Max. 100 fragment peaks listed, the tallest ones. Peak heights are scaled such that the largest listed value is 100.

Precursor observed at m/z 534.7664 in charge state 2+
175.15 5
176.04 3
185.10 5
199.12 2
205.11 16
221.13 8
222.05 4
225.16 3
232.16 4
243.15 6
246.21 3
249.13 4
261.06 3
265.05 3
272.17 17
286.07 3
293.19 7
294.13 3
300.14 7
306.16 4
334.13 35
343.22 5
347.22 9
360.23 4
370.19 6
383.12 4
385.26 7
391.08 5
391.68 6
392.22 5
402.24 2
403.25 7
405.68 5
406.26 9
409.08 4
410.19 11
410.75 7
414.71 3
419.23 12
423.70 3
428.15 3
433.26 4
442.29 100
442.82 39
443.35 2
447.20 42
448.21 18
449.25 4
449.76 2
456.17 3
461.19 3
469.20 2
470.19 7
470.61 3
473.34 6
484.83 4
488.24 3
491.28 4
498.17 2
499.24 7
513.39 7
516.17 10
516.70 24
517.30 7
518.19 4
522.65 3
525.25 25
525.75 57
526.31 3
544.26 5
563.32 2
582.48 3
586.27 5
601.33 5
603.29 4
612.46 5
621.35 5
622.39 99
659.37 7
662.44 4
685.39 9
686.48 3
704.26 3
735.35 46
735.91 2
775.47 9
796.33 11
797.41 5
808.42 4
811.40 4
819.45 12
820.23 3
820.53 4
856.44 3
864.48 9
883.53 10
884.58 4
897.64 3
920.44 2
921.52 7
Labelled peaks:
y1	175.15
y2	246.21
y3	347.22
y6	622.39
y7	735.35
y8	864.48
y9	921.52
b2	205.11
b3	334.13
b4	447.20
b6	621.35
b5-H2O	516.17
b6-H2O	603.29
a3	306.16
a4	419.23
parent-H2O^2	525.75
Hits:
* FGELSSTTAR, probability 99%
Mods: none; Calculated mass: 1067.5247 Da; Error: -6.1 ppm; Matched intensity: 38%; Bond coverage: 8 of 9; From protein: PKZILLA-1 giant polyketide synthase (PKZILLA-1, A0AB34IYJ6); Protein's organism: Prymnesium parvum; Precursor neutral mass: 1067.518 Da; Order taken from the database: none

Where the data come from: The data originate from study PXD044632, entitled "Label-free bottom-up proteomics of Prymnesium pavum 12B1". The specimen is from Prymnesium parvum. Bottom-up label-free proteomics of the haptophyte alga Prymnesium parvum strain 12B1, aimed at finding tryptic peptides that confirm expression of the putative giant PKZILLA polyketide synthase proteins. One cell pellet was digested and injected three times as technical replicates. Conditions of this sample: strain: 12B1; material: lyophilized cell pellet; extract: tryptic peptides (urea/SDS lysate). Digestion enzyme: trypsin. Instrument: Orbitrap Fusion (fragmentation by CID). Fragment tolerance: 0.5 m/z.